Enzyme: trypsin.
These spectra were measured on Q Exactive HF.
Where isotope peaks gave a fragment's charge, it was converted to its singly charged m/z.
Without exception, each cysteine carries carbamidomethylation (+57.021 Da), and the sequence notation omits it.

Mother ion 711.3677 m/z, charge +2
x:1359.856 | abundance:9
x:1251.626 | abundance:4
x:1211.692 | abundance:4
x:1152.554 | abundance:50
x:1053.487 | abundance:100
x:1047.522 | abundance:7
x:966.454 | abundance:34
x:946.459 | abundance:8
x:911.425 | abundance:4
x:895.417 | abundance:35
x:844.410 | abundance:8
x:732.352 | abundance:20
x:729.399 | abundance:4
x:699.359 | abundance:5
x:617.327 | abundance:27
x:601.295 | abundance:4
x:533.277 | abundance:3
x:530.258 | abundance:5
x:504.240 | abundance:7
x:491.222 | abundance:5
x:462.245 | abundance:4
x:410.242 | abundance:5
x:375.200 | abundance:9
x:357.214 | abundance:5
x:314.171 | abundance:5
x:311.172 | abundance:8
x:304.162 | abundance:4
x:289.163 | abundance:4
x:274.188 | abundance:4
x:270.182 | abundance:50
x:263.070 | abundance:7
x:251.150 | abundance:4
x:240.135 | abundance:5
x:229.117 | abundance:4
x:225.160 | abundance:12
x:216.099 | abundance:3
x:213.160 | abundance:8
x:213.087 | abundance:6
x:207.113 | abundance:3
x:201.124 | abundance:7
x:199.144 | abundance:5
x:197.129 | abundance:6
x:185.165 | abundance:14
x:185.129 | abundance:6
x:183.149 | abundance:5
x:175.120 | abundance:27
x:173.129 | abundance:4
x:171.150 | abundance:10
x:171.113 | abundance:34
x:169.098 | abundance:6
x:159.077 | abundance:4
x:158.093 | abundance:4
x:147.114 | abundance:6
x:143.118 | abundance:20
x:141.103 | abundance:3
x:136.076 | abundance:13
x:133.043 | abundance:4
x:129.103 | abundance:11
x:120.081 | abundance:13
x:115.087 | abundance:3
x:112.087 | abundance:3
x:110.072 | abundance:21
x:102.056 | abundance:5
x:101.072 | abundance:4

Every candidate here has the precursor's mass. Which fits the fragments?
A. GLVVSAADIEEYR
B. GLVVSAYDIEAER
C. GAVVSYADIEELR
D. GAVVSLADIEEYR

Answer B: GLVVSAYDIEAER. Matches (b and y ions) = 8 for A, 13 for B, 1 for C and 2 for D.

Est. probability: 99%
Interpreted peaks: Imm-E 102.06, Imm-R-NH3 112.09, Imm-Y 136.08, a2 143.12, y1-NH3 158.09, SA internal 159.08, b2 171.11, VV-CO internal 171.15, y1 175.12, LV-CO internal 185.17, VV internal 199.14, DI-CO internal 201.12, LV internal 213.16, DI internal 229.12, b3 270.18, y2 304.16, IEA internal 314.17, VVSA internal 357.21, y3 375.20, y4 504.24, y5 617.33, y6 732.35, y7 895.42, y8 966.45, y9 1053.49, y10 1152.55, y11 1251.63